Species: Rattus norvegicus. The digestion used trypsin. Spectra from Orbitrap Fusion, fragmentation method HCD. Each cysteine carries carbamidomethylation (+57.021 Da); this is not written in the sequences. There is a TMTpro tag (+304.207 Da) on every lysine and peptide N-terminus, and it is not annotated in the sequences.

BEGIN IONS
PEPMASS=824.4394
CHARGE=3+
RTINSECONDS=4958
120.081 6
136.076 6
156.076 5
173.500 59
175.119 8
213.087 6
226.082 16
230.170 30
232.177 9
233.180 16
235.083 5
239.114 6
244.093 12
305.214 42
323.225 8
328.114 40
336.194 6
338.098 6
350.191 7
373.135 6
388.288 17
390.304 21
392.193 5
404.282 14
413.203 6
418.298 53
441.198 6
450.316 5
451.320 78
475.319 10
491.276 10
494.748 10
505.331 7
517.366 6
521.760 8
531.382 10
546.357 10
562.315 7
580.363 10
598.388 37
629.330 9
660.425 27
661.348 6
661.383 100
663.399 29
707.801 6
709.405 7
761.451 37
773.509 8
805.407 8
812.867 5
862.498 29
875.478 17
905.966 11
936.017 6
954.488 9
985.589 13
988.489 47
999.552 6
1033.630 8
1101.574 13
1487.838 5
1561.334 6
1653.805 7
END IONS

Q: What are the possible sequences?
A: {"IGADPDDILGSNHTYFK": "99%"}

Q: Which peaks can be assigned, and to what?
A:
451.320  y1
598.388  y2
761.451  y3
862.498  y4
999.552  y5
629.330  y8^2
905.966  y13^2
418.298  b1
475.319  b2
546.357  b3
661.383  b4
988.489  b7
1101.574  b8
805.407  b13^2
491.276  y5-H2O^2
390.304  a1
213.087  DP internal
239.114  HT internal
244.093  GAD internal
328.114  DPD internal
441.198  PDDI internal
120.081  immonium F
136.076  immonium Y
305.214  cleaved tag

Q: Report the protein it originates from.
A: Voltage-gated potassium channel KCNC3 (Kcnc3, Q01956), residues 473 to 489.

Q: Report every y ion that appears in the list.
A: y1, y2, y3, y4, y5, y8 and y13.